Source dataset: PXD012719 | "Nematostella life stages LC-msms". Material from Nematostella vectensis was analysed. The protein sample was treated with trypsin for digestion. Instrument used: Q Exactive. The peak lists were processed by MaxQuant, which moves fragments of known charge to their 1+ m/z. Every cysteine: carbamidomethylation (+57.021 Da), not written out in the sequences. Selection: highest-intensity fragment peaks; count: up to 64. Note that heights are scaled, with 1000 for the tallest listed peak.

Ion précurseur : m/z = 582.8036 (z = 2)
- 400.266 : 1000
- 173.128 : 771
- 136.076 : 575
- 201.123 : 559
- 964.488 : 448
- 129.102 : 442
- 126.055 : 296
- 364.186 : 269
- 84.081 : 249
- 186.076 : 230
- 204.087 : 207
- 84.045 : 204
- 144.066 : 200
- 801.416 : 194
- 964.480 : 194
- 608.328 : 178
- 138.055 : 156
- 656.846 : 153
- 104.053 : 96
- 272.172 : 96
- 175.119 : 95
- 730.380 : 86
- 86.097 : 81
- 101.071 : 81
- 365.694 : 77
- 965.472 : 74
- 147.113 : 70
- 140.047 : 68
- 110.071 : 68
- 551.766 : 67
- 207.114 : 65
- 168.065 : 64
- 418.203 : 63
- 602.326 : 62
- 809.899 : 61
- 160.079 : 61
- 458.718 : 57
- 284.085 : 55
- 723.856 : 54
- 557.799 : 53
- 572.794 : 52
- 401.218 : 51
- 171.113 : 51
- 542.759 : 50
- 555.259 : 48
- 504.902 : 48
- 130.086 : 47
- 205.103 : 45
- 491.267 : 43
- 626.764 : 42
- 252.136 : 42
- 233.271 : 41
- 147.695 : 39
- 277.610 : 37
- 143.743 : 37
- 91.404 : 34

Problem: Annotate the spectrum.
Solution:
- immonium Q-NH3, 84.045
- immonium K-NH3, 84.081
- immonium L/I, 86.097
- immonium Q, 101.071
- y1-H2O, 129.102
- y1-NH3, 130.086
- immonium Y, 136.076
- y1, 147.113
- a2, 173.128
- b2, 201.123
- b3, 364.186
- y6^2, 365.694
- y3, 400.266
- y7^2, 401.218
- y5, 602.326
- y6, 730.380
- y7, 801.416
- y8, 964.488

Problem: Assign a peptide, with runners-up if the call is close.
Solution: SIYAQSDPRK
Estimated probability: 99%

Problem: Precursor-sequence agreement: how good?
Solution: The theoretical value, m/z 582.8040, yields a relative error of -0.7 ppm.

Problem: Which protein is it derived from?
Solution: Gamma-glutamyltransferase (NEMVEDRAFT_v1g112072, A7SBB1), residues 523 to 532.

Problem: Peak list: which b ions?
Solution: b2 and b3.